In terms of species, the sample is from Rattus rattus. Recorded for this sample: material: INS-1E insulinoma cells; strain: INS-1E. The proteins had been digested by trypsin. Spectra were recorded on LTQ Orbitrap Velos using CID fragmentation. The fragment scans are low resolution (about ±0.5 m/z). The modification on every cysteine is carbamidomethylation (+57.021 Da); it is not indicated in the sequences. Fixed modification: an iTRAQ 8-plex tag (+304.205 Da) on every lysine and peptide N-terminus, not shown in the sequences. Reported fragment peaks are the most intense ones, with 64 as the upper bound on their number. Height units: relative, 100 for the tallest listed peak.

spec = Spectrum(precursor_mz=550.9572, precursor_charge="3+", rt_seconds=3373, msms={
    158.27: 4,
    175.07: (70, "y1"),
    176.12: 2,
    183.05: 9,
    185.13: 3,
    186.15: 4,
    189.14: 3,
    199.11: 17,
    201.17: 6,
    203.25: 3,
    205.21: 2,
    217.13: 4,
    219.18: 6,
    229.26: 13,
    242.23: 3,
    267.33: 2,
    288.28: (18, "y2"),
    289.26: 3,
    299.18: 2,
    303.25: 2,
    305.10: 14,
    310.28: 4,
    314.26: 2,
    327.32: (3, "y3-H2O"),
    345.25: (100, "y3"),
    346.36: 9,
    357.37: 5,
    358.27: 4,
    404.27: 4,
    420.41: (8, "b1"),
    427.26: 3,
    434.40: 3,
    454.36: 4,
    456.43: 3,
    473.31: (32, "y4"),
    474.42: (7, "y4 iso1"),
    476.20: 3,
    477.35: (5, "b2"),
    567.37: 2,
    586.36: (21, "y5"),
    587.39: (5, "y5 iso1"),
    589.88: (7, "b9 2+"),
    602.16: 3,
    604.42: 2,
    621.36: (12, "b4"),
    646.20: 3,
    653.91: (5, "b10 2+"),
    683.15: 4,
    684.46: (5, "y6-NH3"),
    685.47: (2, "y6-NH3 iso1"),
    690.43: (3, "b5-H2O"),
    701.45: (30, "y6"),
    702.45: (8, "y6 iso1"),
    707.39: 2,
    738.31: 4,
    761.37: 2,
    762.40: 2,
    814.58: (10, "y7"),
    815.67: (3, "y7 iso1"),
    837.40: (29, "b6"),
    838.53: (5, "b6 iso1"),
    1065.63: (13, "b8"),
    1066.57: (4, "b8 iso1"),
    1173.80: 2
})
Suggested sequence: N[Deamidated]GGSSELDLQGIR
Match confidence: 98%
Formula: C61[13C]7H115N20[15N]O26
Calculated mass: 1649.8527 Da
Mass error: -1.8 ppm
Explained intensity: 70%
Bond coverage: 10 of 12
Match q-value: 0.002
Protein: Canopy FGF signaling regulator 2 (Cnpy2, F7F9V5)
Measured neutral mass: 1649.850 Da